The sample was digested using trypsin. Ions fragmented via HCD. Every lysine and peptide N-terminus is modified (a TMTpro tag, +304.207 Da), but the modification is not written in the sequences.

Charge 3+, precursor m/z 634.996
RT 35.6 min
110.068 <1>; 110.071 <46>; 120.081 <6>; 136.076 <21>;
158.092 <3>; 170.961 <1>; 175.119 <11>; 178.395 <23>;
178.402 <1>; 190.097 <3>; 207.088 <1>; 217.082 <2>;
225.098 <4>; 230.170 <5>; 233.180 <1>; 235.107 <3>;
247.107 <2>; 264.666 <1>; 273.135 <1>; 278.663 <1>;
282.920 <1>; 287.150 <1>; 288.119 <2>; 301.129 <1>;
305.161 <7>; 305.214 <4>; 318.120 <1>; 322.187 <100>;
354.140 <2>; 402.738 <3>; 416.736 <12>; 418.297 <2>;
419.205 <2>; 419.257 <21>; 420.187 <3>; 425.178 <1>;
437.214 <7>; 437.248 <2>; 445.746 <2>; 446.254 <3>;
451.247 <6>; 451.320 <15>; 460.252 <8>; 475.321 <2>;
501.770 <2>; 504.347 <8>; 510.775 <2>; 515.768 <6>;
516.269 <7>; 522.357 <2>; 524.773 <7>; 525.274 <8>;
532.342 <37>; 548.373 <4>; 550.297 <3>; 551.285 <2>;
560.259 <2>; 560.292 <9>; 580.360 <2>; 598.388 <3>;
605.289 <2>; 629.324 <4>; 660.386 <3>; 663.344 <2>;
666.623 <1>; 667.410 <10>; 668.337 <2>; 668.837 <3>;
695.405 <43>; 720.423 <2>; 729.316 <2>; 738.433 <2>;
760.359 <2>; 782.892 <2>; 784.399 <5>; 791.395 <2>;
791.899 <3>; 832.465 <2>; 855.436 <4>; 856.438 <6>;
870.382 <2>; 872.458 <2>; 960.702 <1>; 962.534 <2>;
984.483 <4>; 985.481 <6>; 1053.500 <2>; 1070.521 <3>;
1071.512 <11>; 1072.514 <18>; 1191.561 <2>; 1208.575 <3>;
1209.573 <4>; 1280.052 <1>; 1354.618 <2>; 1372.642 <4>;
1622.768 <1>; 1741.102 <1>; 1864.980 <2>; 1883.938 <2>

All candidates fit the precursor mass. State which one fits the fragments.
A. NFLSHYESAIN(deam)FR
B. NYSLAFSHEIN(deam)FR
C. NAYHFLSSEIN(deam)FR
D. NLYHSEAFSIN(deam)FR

NLYHSEAFSIN(deam)FR, choice D. Compare the matched b and y ions: 7 for A, 6 for B, 6 for C and 18 for D.

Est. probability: 99%
Fragment assignments: 110.071 [immonium H]; 120.081 [immonium F]; 136.076 [immonium Y]; 158.092 [y1-NH3]; 175.119 [y1]; 207.088 [internal-HS-H2O]; 217.082 [internal-SE]; 225.098 [internal-HS]; 235.107 [internal-FS]; 273.135 [internal-YH-CO]; 288.119 [internal-SEA]; 301.129 [internal-YH]; 305.161 [y2-NH3]; 305.214 [whole tag]; 322.187 [y2]; 354.140 [internal-HSE]; 416.736 [b4^2]; 419.205 [y3-H2O]; 419.257 [b1]; 420.187 [y3-NH3]; 425.178 [internal-HSEA]; 437.214 [y3]; 451.247 [b5-H2O^2]; 460.252 [b5^2]; 504.347 [a2]; 515.768 [b6-H2O^2]; 516.269 [b6-H2O^2+i]; 524.773 [b6^2]; 525.274 [b6^2+i]; 532.342 [b2]; 550.297 [y4]; 551.285 [b7-H2O^2]; 560.292 [b7^2]; 629.324 [prec-NH3^3]; 667.410 [a3]; 668.337 [b9-H2O^2]; 695.405 [b3]; 784.399 [y6]; 791.395 [b11^2]; 791.899 [b11^2+i]; 832.465 [b4]; 855.436 [y7]; 984.483 [y8]; 1053.500 [y9-H2O]; 1071.512 [y9]; 1208.575 [y10]; 1209.573 [y10+i]; 1354.618 [y11-NH3]